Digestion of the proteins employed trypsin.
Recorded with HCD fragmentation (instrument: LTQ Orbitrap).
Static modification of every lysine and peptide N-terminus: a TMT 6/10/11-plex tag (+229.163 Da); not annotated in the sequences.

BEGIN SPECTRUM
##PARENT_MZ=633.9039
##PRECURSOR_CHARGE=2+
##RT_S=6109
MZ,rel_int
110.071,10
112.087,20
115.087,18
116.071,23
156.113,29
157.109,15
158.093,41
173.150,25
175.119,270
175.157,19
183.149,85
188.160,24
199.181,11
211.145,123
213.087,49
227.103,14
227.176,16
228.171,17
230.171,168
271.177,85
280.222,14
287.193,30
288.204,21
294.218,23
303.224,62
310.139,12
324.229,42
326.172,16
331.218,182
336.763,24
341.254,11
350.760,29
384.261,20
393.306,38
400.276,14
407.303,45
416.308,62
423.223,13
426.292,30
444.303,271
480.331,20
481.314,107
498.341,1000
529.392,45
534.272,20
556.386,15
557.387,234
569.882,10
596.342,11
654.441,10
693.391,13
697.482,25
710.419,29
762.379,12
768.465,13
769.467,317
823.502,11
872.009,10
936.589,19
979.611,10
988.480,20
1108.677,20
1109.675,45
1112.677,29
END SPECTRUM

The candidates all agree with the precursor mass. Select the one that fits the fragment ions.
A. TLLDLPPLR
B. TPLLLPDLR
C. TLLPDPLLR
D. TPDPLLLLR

Choose C, TLLPDPLLR. Compare the matched b and y ions: 9 for A, 6 for B, 12 for C and 5 for D.

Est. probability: 99%
Ion assignments: 112.087 imm R-NH3, 157.109 y_1-H2O, 158.093 y_1-NH3, 175.119 y_1, 183.149 int(LP-CO), 199.181 int(LL-CO), 211.145 int(LP), 213.087 int(PD), 227.176 int(LL), 230.171 intact tag, 271.177 y_2-NH3, 288.204 y_2, 303.224 a_1, 310.139 int(PDP), 324.229 int(LLP), 326.172 int(LPD), 331.218 b_1, 384.261 y_3-NH3, 416.308 a_2, 423.223 int(LPDP), 426.292 b_2-H2O, 444.303 b_2, 480.331 y_4-H2O, 481.314 y_4-NH3, 498.341 y_4, 529.392 a_3, 557.387 b_3, 596.342 y_5-NH3, 654.441 b_4, 693.391 y_6-NH3, 710.419 y_6, 769.467 b_5, 823.502 y_7, 936.589 y_8, 979.611 b_7